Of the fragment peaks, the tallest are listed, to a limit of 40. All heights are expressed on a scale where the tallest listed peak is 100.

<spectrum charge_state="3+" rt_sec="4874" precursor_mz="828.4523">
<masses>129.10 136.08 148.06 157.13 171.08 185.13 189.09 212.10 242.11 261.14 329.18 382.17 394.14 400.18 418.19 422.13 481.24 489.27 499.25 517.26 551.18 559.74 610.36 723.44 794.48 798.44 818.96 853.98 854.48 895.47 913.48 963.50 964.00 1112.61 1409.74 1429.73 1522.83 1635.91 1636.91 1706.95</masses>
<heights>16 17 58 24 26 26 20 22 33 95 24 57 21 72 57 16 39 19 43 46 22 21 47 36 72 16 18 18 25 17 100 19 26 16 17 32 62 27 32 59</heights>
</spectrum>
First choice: STASAVPLAKTDTWPKDVGILALE, good, 90%
Formula: C112H183N27O36
Theoretical neutral mass: 2482.3319 Da
Mass error: +1.3 ppm
Intensity explained: 46%
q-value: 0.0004
Protein: Hydroxymethylglutaryl-CoA synthase, mitochondrial (HMGCS2, P54868)
Residues: 37-60
What each peak is: 148.06 y1; 171.08 b2-H2O; 189.09 b2; 242.11 b3-H2O; 261.14 y2; 329.18 ASAV internal; 400.18 b5-H2O; 418.19 b5; 489.27 a6; 499.25 b6-H2O; 517.26 b6; 610.36 PKDVGI internal; 798.44 b9; 963.50 b19^2; 964.00 b19^2 13C; 1112.61 y21^2; 1429.73 b14

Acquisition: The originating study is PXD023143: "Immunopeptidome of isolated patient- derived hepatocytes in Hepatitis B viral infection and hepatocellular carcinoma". Taxonomy: Homo sapiens. Protease digestion: not performed. Spectra from Orbitrap Fusion Lumos, fragmentation method HCD.